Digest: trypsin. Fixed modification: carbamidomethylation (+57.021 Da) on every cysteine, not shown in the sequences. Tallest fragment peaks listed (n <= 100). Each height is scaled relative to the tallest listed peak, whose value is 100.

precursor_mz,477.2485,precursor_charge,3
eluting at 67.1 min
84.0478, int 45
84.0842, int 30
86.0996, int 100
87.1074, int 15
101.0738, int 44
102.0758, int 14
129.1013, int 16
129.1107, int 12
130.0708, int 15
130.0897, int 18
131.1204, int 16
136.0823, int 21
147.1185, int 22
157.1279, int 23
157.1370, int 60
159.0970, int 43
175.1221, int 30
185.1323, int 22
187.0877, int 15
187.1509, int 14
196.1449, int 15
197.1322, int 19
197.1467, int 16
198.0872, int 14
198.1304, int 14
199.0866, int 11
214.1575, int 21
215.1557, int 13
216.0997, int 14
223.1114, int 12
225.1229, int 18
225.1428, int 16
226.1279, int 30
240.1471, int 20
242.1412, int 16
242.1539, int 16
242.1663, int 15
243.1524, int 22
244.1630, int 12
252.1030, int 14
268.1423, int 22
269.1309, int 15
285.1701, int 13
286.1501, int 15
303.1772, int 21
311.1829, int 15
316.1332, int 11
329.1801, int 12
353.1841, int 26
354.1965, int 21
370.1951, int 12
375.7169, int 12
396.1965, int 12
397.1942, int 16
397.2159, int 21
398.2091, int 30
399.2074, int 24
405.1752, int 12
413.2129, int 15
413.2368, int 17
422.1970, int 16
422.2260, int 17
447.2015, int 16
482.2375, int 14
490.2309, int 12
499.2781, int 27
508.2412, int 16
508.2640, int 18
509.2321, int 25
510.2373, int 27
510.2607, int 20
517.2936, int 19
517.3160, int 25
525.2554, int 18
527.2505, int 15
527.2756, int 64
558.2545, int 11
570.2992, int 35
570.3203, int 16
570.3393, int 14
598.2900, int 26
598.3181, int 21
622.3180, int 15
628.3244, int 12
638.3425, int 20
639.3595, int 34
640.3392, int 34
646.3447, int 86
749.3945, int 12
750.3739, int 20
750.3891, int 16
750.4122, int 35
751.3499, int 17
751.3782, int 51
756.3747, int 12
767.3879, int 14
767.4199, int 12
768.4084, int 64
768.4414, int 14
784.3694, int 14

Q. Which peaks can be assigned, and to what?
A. 175.1221 y1 | 303.1772 y2 | 517.3160 y4 | 646.3447 y5 | 285.1701 b2 | 413.2368 b3 | 527.2756 b4 | 598.3181 b5 | 784.3694 b6 | 628.3244 b10²⁺ | 286.1501 y2-NH3 | 268.1423 b2-NH3 | 396.1965 b3-NH3 | 510.2373 b4-NH3 | 499.2781 a4 | 570.3203 a5 | 86.0996 immonium L/I

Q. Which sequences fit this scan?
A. RQQNAWETIQR - highly likely, 95%

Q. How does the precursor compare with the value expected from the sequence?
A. We calculate m/z 477.2480, so the error is +1.0 ppm.